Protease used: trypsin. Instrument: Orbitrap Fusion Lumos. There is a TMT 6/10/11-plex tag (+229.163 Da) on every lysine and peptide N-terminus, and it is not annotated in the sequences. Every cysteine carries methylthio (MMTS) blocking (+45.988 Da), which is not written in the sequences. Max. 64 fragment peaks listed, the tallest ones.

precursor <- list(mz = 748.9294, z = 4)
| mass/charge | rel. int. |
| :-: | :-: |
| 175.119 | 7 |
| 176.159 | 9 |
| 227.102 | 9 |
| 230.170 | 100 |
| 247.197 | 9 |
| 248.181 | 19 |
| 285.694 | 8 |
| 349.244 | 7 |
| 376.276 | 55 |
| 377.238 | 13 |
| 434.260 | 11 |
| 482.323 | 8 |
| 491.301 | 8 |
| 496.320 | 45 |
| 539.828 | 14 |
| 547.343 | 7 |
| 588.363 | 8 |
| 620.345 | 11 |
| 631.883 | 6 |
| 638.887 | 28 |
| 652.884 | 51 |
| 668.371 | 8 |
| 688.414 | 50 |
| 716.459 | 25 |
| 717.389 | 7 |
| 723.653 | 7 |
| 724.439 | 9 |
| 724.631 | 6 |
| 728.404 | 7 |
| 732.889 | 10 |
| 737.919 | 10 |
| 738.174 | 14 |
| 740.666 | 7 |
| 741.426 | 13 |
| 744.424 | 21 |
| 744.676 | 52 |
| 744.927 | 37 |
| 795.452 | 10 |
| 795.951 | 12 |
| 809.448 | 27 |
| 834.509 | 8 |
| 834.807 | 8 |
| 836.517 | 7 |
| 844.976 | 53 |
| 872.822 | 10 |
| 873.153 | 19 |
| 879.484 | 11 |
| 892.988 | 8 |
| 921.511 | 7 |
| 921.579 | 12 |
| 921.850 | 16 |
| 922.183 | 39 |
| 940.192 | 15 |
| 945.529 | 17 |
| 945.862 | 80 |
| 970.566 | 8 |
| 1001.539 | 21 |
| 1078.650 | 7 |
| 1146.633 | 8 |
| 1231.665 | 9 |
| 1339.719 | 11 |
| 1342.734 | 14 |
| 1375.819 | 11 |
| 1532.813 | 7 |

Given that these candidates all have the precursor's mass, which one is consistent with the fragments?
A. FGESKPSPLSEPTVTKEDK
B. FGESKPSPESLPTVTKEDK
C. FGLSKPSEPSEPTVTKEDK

Candidate C.

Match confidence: 99%
Annotated peaks:
m/z 230.17: intact tag
m/z 376.28: y1+
m/z 844.98: y11++
m/z 744.68: precursor-NH3++++
m/z 652.88: b8++
m/z 688.41: y8++
m/z 496.32: b5++
m/z 744.93: b10++
m/z 809.45: b11++
m/z 1001.54: y14++
m/z 744.42: precursor-H2O++++
m/z 873.15: b18+++
m/z 539.83: y5++
m/z 377.24: b1+
m/z 620.35: y3+
m/z 1375.82: y8+
m/z 434.26: b2+
m/z 872.82: y18+++
m/z 227.10: int(EP)
m/z 588.36: b7++
m/z 834.81: b17+++
m/z 491.30: y2+
m/z 547.34: b3+
m/z 1078.65: y5+
m/z 349.24: a1+